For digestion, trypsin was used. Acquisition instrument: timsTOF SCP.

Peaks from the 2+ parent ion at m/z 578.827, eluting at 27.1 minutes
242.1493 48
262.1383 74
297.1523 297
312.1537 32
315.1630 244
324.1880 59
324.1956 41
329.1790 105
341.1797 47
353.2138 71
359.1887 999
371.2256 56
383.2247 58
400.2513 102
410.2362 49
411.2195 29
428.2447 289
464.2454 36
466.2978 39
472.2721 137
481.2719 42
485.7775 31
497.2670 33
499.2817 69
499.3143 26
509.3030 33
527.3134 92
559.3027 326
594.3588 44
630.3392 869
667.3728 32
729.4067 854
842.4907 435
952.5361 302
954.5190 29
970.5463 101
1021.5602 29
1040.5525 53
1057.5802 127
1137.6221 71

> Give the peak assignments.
[(262.1383, "y2 +DK"), (359.1887, "y3 +P"), (472.2721, "y4 +I"), (559.3027, "y5 +S"), (630.3392, "y6 +A"), (729.4067, "y7 +V"), (842.4907, "y8 +L"), (970.5463, "y9 +Q"), (485.7775, "y9++"), (1057.5802, "y10 +S"), (315.1630, "b3 +VSQ"), (428.2447, "b4 +L"), (527.3134, "b5 +V"), (341.1797, "y3-H2O"), (952.5361, "y9-H2O"), (1040.5525, "y10-NH3"), (297.1523, "b3-H2O"), (410.2362, "b4-H2O"), (411.2195, "b4-NH3"), (509.3030, "b5-H2O"), (667.3728, "b7-H2O"), (400.2513, "a4"), (242.1493, "internal QL"), (329.1790, "internal SQL"), (371.2256, "internal LVAS")]

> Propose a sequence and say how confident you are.
VSQLVASIPDK
ID confidence: 99%